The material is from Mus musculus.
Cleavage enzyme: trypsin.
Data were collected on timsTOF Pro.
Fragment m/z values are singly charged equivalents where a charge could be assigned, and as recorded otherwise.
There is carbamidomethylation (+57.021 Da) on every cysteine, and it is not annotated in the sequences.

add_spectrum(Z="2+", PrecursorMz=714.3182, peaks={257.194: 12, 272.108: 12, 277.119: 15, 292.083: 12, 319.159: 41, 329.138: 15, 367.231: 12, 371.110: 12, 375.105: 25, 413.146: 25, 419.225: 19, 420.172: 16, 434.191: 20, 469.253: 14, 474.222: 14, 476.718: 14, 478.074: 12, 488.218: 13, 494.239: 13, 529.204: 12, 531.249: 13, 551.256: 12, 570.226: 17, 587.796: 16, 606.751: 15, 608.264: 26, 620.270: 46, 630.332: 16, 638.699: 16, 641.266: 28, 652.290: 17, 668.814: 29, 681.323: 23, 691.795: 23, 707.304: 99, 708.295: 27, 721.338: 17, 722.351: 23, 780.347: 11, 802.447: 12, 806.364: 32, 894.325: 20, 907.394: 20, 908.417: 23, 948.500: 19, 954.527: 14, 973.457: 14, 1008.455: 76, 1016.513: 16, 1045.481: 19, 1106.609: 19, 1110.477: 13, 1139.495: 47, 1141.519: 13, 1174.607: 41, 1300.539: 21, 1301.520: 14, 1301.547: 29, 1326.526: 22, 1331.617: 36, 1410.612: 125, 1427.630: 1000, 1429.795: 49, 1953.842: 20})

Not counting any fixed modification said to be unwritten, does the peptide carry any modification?
No, there is none to report.

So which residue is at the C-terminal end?
K (lysine).

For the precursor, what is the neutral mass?
Neutral mass: 1426.622 Da; formula: (m/z − 1.00728) × 2.

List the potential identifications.
KCMTTVSWDGDK (99%)

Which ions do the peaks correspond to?
319.159 (y(3) +GDK); 434.191 (y(4) +D); 620.270 (y(5) +W); 707.304 (y(6) +S); 806.364 (y(7) +V); 1008.455 (y(9) +TT); 1139.495 (y(10) +M); 420.172 (b(3) +KCM); 721.338 (b(6) +TTV); 641.266 (b(11)^2); 272.108 (b(2)-NH3); 1427.630 (p)

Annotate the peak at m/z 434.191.
It is y(4) at m/z 434.191: the last 4 residues (DGDK), charge 1+.

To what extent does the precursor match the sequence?
The calculated m/z is 714.3183, so the error is -0.2 ppm.

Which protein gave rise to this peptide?
Retinol-binding protein 1 (Rbp1, Q00915), residues 82 to 93.

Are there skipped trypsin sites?
1, located after K1.